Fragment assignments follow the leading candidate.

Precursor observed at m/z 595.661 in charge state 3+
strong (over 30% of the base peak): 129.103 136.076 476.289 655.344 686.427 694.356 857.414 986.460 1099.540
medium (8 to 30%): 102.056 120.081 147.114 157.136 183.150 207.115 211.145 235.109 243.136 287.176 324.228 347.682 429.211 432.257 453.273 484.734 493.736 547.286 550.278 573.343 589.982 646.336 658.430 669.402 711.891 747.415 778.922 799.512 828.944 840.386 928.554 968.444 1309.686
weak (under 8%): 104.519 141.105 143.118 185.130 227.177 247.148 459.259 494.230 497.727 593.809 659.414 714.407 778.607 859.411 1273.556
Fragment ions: 147.114 y(1) +K | 432.257 y(3) +RE | 547.286 y(4) +D | 694.356 y(5) +F | 347.682 y(5)^2 | 857.414 y(6) +Y | 429.211 y(6)^2 | 986.460 y(7) +E | 493.736 y(7)^2 | 1099.540 y(8) +L | 550.278 y(8)^2 | 1309.686 y(10) +PL | 655.344 y(10)^2 | 711.891 y(11)^2 +L | 747.415 y(12)^2 +A | 828.944 y(13)^2 +Y | 476.289 b(4) | 573.343 b(5) +P | 287.176 b(5)^2 | 686.427 b(6) +L | 799.512 b(7) +L | 928.554 b(8) +E | 129.103 y(1)-18 | 840.386 y(6)-17 | 968.444 y(7)-18 | 484.734 y(7)-18^2 | 646.336 y(10)-18^2 | 459.259 b(4)-17 | 669.402 b(6)-17 | 658.430 a(6) | 589.982 p-17^3 | 157.136 internal AL-28 | 183.150 internal LP-28 | 185.130 internal AL | 207.115 internal YA-28 | 211.145 internal LP | 227.177 internal LL | 235.109 internal YA | 243.136 internal LE | 324.228 internal LPL | 453.273 internal PLLE | 102.056 imm E | 120.081 imm F | 136.076 imm Y
Leading candidate: KYALPLLEYFDREK
Estimated confidence: 99%
Modified residues: none | Theoretical neutral mass: 1783.9509 Da | Share of listed intensity explained: 92% | Cleavages seen: 12 of 13 | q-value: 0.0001 | Protein match: Selenocysteine-specific elongation factor (SAMN02745219_02517, A0A1M6J5V9) | Protein positions: 608-621 | Precursor neutral mass: 1783.961 Da | Residues the ladder does not order: R12-E13

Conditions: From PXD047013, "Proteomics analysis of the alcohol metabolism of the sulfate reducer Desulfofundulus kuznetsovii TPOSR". In terms of species, the sample is from Desulfofundulus sp. TPOSR. Experimental condition: strain: TPOSR (DSM 110707); genome: GCF_011393055.1; material: cells; treatment: lactate (20 mM) as electron donor; time: mid-exponential phase. Digest: trypsin. For these measurements the instrument was Orbitrap Exploris 480 and fragmentation was done by HCD.